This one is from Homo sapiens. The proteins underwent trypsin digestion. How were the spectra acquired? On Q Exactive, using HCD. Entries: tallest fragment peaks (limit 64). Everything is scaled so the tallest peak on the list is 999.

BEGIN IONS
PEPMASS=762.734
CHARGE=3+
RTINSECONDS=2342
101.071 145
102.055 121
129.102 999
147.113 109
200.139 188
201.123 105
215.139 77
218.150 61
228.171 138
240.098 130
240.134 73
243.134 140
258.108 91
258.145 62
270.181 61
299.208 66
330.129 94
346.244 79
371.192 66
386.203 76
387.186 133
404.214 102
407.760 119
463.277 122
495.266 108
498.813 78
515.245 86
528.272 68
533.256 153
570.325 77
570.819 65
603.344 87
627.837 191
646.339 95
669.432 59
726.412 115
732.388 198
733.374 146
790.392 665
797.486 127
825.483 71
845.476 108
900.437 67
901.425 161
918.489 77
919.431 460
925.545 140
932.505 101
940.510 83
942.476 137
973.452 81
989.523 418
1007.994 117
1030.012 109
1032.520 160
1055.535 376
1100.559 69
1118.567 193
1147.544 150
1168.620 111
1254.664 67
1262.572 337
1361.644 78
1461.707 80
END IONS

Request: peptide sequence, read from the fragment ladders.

Converting the precursor at m/z 762.734 (3+) to neutral mass gives 2285.180 Da.

y fragments, read from the C-terminus, starting with one water and one proton (19.018):
y1 147.113: +128.095 = K
y3 404.214: +257.101 = perhaps A + W, or C(+57.02) + P, or E + Q (order unknown)
y4 533.256: +129.042 = E
y5 646.339: +113.083 = L/I
y6 733.374: +87.035 = S
y7 790.392: +57.018 = G
y8 919.431: +129.039 = E
y9 1032.520: +113.089 = L/I
y10 1147.544: +115.024 = D
y11 1262.572: +115.028 = D
y12 1361.644: +99.072 = V
Gap from the last y ion to MH+: 924.54 = an unassigned stretch

b series | from N-terminus | start H+ (1.007):
b2 200.139: +199.132 = perhaps A + K (order unknown)
b3 299.208: +99.069 = V
b ion 669.432: +370.224 = an unassigned stretch
b ion 797.486: +128.054 = Q
b ion 925.545: +128.059 = Q
b ion 1254.664: +329.119 = an unassigned stretch

Sequence with mass gaps: {199.132}V{370.224}QQVDDLEGSLE{257.101}K. Each L may be isoleucine.

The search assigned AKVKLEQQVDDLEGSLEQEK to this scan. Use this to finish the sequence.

- AK: calculated 199.132, observed 199.132
- KLE: calculated 370.222, observed 370.224
- QE: calculated 257.101, observed 257.101
Peptide mass: 2285.175 Da (calculated).

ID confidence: 99%
Identified fragments:
147.113 → y1
404.214 → y3
533.256 → y4
646.339 → y5
733.374 → y6
790.392 → y7
919.431 → y8
1032.520 → y9
1147.544 → y10
1262.572 → y11
1361.644 → y12
200.139 → b2
299.208 → b3
669.432 → b6
797.486 → b7
925.545 → b8
463.277 → b8++
570.325 → b10++
1254.664 → b11
627.837 → b11++
129.102 → y1-H2O
258.145 → y2-H2O
386.203 → y3-H2O
387.186 → y3-NH3
515.245 → y4-H2O
901.425 → y8-H2O
201.123 → int(SL)
215.139 → int(LE-CO)
228.171 → int(KV)
240.098 → int(EQ-H2O)
243.134 → int(LE)
258.108 → int(EQ)
330.129 → int(VDD)
371.192 → int(LEQ)
101.071 → immonium Q
102.055 → immonium E